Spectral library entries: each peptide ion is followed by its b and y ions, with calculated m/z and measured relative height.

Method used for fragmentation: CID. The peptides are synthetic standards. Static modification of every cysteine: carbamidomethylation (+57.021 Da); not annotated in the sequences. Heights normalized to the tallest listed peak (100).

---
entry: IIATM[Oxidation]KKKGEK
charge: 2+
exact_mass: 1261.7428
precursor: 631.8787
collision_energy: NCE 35
mzs: [227.175, 333.177, 461.272, 465.794, 483.276, 518.795, 546.296, 558.826, 575.337, 589.367, 674.391, 717.462, 802.486, 864.497, 930.581, 965.545, 1036.582, 1116.645]
intensities: [10, 30, 30, 20, 20, 90, 20, 100, 60, 40, 20, 20, 30, 20, 40, 20, 60, 30]
ion: ["b(2)", "y(3)", "y(4)", "b(8)^2", "y(8)^2", "y(9)^2", "b(5)", "b(10)^2", "y(10)^2", "y(5)", "b(6)", "y(6)", "b(7)", "y(7)", "b(8)", "y(8)", "y(9)", "b(10)"]

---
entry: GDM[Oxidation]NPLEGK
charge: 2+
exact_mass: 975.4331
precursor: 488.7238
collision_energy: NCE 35
mzs: [147.113, 173.056, 204.134, 320.091, 333.177, 402.700, 434.134, 446.261, 460.213, 531.187, 543.314, 644.271, 657.357, 773.313, 804.392, 830.335]
intensities: [1, 3, 59, 18, 55, 100, 27, 5, 9, 2, 67, 34, 50, 62, 14, 6]
ion: ["y(1)", "b(2)", "y(2)", "b(3)", "y(3)", "y(7)^2", "b(4)", "y(4)", "y(8)^2", "b(5)", "y(5)", "b(6)", "y(6)", "b(7)", "y(7)", "b(8)"]

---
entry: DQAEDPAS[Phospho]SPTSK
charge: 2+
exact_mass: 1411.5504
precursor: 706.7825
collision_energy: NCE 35
mzs: [234.145, 244.093, 315.130, 335.193, 427.686, 432.245, 444.173, 485.200, 519.277, 549.721, 559.199, 585.240, 649.269, 656.252, 686.276, 727.289, 757.313, 854.366, 894.288, 969.392, 981.320, 1098.435, 1169.472, 1179.420, 1266.452]
intensities: [3, 44, 28, 2, 15, 40, 46, 2, 25, 3, 66, 15, 32, 6, 17, 15, 16, 100, 1, 93, 9, 9, 45, 2, 4]
ion: ["y(2)", "b(2)", "b(3)", "y(3)", "y(8)^2", "y(4)", "b(4)", "y(9)^2", "y(5)", "y(10)^2", "b(5)", "y(11)^2", "y(12)^2", "b(6)", "y(6)", "b(7)", "y(7)", "y(8)", "b(8)", "y(9)", "b(9)", "y(10)", "y(11)", "b(11)", "b(12)"]

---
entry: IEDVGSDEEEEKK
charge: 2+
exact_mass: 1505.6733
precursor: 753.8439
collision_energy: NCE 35
mzs: [243.134, 275.208, 358.161, 404.250, 457.229, 497.222, 514.251, 525.733, 533.293, 575.267, 601.283, 632.781, 662.336, 680.791, 697.302, 716.310, 791.378, 845.352, 906.405, 974.395, 993.437, 1050.459, 1103.438, 1149.527, 1232.480, 1264.554, 1360.575, 1393.597]
intensities: [6, 5, 31, 5, 6, 3, 2, 16, 8, 38, 3, 76, 10, 11, 32, 14, 27, 4, 14, 6, 28, 100, 5, 25, 9, 30, 7, 1]
ion: ["b(2)", "y(2)", "b(3)", "y(3)", "b(4)", "y(8)^2", "b(5)", "y(9)^2", "y(4)", "y(10)^2", "b(6)", "y(11)^2", "y(5)", "b(12)^2", "y(12)^2", "b(7)", "y(6)", "b(8)", "y(7)", "b(9)", "y(8)", "y(9)", "b(10)", "y(10)", "b(11)", "y(11)", "b(12)", "y(12)"]

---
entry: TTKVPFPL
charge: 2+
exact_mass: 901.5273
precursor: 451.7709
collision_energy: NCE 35
mzs: [203.103, 229.155, 331.198, 337.697, 376.223, 386.224, 401.247, 430.266, 473.276, 527.319, 572.344, 674.387, 700.439, 801.487]
intensities: [15, 99, 5, 3, 5, 49, 2, 17, 13, 4, 5, 100, 46, 2]
ion: ["b(2)", "y(2)", "b(3)", "b(6)^2", "y(3)", "b(7)^2", "y(7)^2", "b(4)", "y(4)", "b(5)", "y(5)", "b(6)", "y(6)", "y(7)"]

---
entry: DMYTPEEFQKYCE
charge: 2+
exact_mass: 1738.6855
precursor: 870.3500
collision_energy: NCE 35
mzs: [308.091, 410.138, 437.692, 471.154, 511.186, 566.734, 599.249, 608.238, 615.261, 635.276, 665.785, 716.808, 727.308, 737.281, 747.316, 796.823, 812.837, 874.376, 1003.419, 1013.392, 1132.462, 1141.451, 1229.514, 1269.546, 1330.562, 1432.609, 1493.625, 1592.640]
intensities: [12, 8, 1, 10, 24, 1, 26, 2, 18, 3, 10, 11, 13, 4, 25, 85, 100, 1, 11, 9, 2, 16, 88, 15, 16, 37, 2, 1]
ion: ["y(2)", "b(3)", "y(6)^2", "y(3)", "b(4)", "y(8)^2", "y(4)", "b(5)", "y(9)^2", "b(10)^2", "y(10)^2", "b(11)^2", "y(5)", "b(6)", "y(11)^2", "b(12)^2", "y(12)^2", "y(6)", "y(7)", "b(8)", "y(8)", "b(9)", "y(9)", "b(10)", "y(10)", "b(11)", "y(11)", "b(12)"]

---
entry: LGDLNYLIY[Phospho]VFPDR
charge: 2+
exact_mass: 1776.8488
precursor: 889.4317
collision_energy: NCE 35
mzs: [286.140, 290.146, 387.199, 399.224, 495.228, 513.267, 534.267, 551.770, 633.336, 676.330, 690.323, 746.865, 789.414, 804.379, 832.890, 876.365, 902.498, 989.449, 1102.533, 1145.528, 1244.596, 1265.597, 1379.640, 1391.665, 1492.724, 1603.744]
intensities: [6, 1, 44, 2, 4, 11, 69, 2, 33, 11, 3, 15, 30, 16, 25, 100, 14, 56, 79, 24, 59, 33, 13, 49, 1, 4]
ion: ["b(3)", "y(2)", "y(3)", "b(4)", "y(7)^2", "b(5)", "y(4)", "y(8)^2", "y(5)", "b(6)", "y(10)^2", "y(11)^2", "b(7)", "y(12)^2", "y(13)^2", "y(6)", "b(8)", "y(7)", "y(8)", "b(9)", "b(10)", "y(9)", "y(10)", "b(11)", "y(11)", "b(13)"]

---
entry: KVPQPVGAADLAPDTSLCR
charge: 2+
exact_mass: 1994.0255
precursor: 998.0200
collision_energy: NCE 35
mzs: [453.282, 535.266, 550.335, 636.313, 649.403, 771.883, 777.462, 835.912, 848.499, 884.438, 919.430, 933.973, 963.526, 1032.514, 1076.610, 1147.541, 1218.578, 1289.615, 1346.637, 1359.727, 1542.758, 1767.869]
intensities: [2, 2, 2, 18, 1, 35, 1, 2, 30, 100, 14, 18, 11, 20, 2, 14, 7, 3, 10, 8, 24, 2]
ion: ["b(4)", "y(4)", "b(5)", "y(5)", "b(6)", "y(15)^2", "b(8)", "y(16)^2", "b(9)", "y(17)^2", "y(8)", "y(18)^2", "b(10)", "y(9)", "b(11)", "y(10)", "y(11)", "y(12)", "y(13)", "b(14)", "y(15)", "y(17)"]

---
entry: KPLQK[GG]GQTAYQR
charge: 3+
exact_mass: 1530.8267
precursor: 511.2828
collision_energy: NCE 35
mzs: [175.119, 226.155, 233.624, 269.143, 303.178, 319.666, 339.239, 355.221, 383.732, 412.206, 447.761, 466.241, 467.298, 498.285, 533.804, 537.278, 597.305, 615.336, 638.326, 653.847, 679.365, 702.373, 709.436, 766.457, 823.406, 894.516]
intensities: [4, 9, 2, 2, 7, 1, 14, 5, 9, 4, 39, 31, 41, 100, 16, 29, 10, 7, 60, 12, 4, 24, 27, 7, 8, 3]
ion: ["y(1)", "b(2)", "y(3)^2", "y(4)^2", "y(2)", "y(5)^2", "b(3)", "b(5)^2", "b(6)^2", "y(7)^2", "b(7)^2", "y(3)", "b(4)", "b(8)^2", "b(9)^2", "y(4)", "y(9)^2", "b(10)^2", "y(5)", "y(10)^2", "b(11)^2", "y(11)^2", "b(5)", "b(6)", "y(7)", "b(7)"]

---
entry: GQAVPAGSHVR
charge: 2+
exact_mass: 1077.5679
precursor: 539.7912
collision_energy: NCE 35
mzs: [175.119, 186.087, 257.124, 356.193, 362.198, 411.733, 447.251, 453.246, 498.278, 524.283, 555.300, 626.337, 723.390, 822.458, 893.495, 904.464]
intensities: [1, 6, 24, 24, 7, 7, 7, 3, 2, 3, 2, 2, 100, 4, 4, 2]
ion: ["y(1)", "b(2)", "b(3)", "b(4)", "y(7)^2", "y(8)^2", "y(9)^2", "b(5)", "y(4)", "b(6)", "y(5)", "y(6)", "y(7)", "y(8)", "y(9)", "b(10)"]